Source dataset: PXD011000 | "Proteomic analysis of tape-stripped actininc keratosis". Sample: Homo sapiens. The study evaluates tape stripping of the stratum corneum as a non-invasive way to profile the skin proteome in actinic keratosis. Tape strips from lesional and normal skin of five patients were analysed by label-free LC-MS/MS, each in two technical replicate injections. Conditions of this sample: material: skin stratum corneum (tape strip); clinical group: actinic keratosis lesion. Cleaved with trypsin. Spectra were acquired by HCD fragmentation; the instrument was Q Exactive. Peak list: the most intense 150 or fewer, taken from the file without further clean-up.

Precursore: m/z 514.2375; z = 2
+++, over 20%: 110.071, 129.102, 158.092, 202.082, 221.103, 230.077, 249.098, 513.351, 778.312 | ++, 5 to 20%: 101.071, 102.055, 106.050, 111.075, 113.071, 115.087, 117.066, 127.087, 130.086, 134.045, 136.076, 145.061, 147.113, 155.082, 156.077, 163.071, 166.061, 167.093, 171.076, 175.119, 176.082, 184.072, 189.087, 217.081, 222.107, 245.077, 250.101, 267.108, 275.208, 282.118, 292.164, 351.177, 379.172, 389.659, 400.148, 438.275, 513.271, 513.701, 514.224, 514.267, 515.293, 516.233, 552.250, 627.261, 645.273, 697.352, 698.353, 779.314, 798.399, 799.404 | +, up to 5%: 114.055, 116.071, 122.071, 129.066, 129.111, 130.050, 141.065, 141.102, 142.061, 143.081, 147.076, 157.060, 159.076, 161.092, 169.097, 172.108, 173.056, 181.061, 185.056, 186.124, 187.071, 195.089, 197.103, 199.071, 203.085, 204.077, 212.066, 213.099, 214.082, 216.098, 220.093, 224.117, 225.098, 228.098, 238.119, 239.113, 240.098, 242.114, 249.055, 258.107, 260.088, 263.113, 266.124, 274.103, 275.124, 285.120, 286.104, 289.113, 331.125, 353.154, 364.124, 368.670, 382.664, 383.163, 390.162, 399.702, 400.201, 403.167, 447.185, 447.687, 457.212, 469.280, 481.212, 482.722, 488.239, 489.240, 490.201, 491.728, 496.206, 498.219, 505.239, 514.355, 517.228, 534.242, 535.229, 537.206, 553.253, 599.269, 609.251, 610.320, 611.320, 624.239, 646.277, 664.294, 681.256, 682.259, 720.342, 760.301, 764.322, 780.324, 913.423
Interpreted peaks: 147.113 [y1]; 275.208 [y2]; 438.275 [y3]; 610.320 [y5]; 697.352 [y6]; 798.399 [y7]; 399.702 [y7++]; 913.423 [y8]; 457.212 [y8++]; 230.077 [b2]; 331.125 [b3]; 129.102 [y1-H2O]; 130.086 [y1-NH3]; 212.066 [b2-H2O]; 400.148 [b4-H2O]; 202.082 [a2]; 136.076 [immonium Y]; 203.085 [a2 iso1]; 400.201 [y7++ iso1]; 611.320 [y5 iso1]; 698.353 [y6 iso1]; 799.404 [y7 iso1]
Best hit: (+57.02)-GDTSGDYKK - 85%
Molecular formula: C42H66N12O18
Share of listed intensity explained: 21%
Bonds covered: 7 of 8
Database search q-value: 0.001
Species: Homo sapiens
Precursor neutral mass: 1026.460 Da